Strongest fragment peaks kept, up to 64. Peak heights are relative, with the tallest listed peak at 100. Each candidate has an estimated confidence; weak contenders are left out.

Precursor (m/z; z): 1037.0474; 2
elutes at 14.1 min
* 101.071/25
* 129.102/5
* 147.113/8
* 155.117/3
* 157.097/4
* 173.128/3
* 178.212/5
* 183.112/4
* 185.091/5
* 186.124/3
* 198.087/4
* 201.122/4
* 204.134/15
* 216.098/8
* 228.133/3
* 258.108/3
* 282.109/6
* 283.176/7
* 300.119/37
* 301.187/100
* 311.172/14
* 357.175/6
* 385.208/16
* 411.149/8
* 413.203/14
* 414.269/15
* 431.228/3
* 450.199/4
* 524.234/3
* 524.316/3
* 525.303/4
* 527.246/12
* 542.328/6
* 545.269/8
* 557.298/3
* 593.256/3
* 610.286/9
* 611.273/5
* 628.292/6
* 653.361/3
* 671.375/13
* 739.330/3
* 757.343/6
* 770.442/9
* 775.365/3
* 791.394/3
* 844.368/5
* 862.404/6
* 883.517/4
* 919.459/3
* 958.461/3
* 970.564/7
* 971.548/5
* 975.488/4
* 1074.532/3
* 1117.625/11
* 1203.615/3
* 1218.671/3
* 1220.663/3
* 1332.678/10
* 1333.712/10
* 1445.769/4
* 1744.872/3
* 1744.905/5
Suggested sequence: ISQPSDINTFSLVEQLPGK (0.99)
Mods: none
Molecular formula: C92H149N23O31
Precursor mass error: +0.6 ppm
Matched intensity: 75%
Bond coverage: 14 of 18
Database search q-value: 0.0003
Neutral mass: 2072.080 Da
Order taken from the database: I1-S2, P4-D6, I7-N8
Matched peaks: 101.071 = immonium Q, 129.102 = y1-H2O+, 147.113 = y1+, 157.097 = int PS-CO, 173.128 = a2+, 183.112 = b2-H2O+, 185.091 = int PS, 186.124 = y2-H2O+, 198.087 = int SQ-H2O, 201.122 = b2+, 204.134 = y2+, 216.098 = int SQ, 228.133 = int IN, 258.108 = int EQ, 282.109 = int PSD-H2O, 283.176 = y3-H2O+, 300.119 = int PSD, 301.187 = y3+, 311.172 = b3-H2O+, 357.175 = int VEQ, 413.203 = int PSDI, 414.269 = y4+, 450.199 = int NTFS, 525.303 = y5-NH3+, 527.246 = int PSDIN, 542.328 = y5+, 610.286 = b6-H2O+, 611.273 = b6-NH3+, 628.292 = b6+, 653.361 = y6-H2O+, 671.375 = y6+, 770.442 = y7+, 883.517 = y8+, 970.564 = y9+, 1117.625 = y10+, 1218.671 = y11+, 1744.905 = y16+

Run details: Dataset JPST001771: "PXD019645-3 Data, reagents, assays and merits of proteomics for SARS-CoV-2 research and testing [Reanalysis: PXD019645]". Cell lysates digested, peptides fractionated into many fractions (possibly stable isotope labelled), analysed by LC-MS/MS on an Orbitrap Fusion Lumos; reanalysed with MaxQuant. Sample conditions: material: cells. enzyme=trypsin. What were the spectra measured on? Orbitrap Fusion Lumos.